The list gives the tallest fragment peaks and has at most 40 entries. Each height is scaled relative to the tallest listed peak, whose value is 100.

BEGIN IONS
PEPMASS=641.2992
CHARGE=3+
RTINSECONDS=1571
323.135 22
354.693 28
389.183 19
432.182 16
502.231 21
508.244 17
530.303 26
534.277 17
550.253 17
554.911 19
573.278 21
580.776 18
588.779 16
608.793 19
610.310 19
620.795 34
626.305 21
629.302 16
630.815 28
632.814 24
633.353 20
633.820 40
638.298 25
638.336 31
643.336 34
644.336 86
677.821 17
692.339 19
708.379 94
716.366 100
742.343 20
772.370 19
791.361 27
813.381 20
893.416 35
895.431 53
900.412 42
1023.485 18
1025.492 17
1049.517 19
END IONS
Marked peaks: 323.135 = b3-NH3 | 354.693 = y6++ | 550.253 = b5-H2O | 620.795 = y11++ | 677.821 = y12++ | 708.379 = y6
Putative peptide: QPNPMNSETSQPHLDAR (prob. 0.60); else another sequence or form (prob. 0.40)
Precursor neutral mass: 1920.876 Da

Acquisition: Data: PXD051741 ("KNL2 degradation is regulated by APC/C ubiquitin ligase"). Species sampled: Arabidopsis thaliana. The sample: extract: IgG bead affinity purification, in-gel tryptic digest. Cleaved with trypsin. Tandem mass spectra were obtained on maXis.